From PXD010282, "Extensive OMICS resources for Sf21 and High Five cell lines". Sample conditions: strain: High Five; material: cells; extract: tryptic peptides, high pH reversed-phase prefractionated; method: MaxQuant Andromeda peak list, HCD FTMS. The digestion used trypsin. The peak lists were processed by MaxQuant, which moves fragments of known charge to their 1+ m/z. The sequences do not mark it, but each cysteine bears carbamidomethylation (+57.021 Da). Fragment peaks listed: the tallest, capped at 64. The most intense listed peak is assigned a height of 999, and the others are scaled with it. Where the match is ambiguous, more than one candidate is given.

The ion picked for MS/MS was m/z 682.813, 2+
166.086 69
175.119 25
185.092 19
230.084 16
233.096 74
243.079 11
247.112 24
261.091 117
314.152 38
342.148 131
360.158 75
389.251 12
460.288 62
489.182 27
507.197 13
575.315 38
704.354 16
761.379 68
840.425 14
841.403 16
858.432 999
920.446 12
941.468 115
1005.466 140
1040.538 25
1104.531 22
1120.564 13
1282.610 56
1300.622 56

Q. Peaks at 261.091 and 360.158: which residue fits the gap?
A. With a residue mass of 99.068, valine (V) matches the gap of 99.067.

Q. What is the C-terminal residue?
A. Arginine, symbol R.

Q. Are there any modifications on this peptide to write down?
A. Yes, it bears oxidation on M4.

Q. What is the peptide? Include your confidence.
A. EMVM[+15.9949]PGEDATLR [almost certain]

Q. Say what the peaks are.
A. 175.119 = y1 +R; 389.251 = y3 +TL; 460.288 = y4 +A; 575.315 = y5 +D; 704.354 = y6 +E; 761.379 = y7 +G; 858.432 = y8 +P; 1005.466 = y9 +M[+15.9949]; 1104.531 = y10 +V; 261.091 = b2 +EM; 360.158 = b3 +V; 507.197 = b4 +M[+15.9949]; 840.425 = y8-H2O; 841.403 = y8-NH3; 941.468 = y9-CH4SO; 1040.538 = y10-CH4SO; 243.079 = b2-H2O; 342.148 = b3-H2O; 489.182 = b4-H2O; 233.096 = a2; 247.112 = VM[+15.9949] internal

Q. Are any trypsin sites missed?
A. None.

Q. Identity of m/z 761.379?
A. It is y7 at m/z 761.379: the last 7 residues (GEDATLR), charge 1+.

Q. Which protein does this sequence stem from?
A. Elongation factor Tu (LOC113491704, A0A7E5V8K9, Trichoplusia ni), residues 396 to 407.

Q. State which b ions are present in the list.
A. b2, b3 and b4.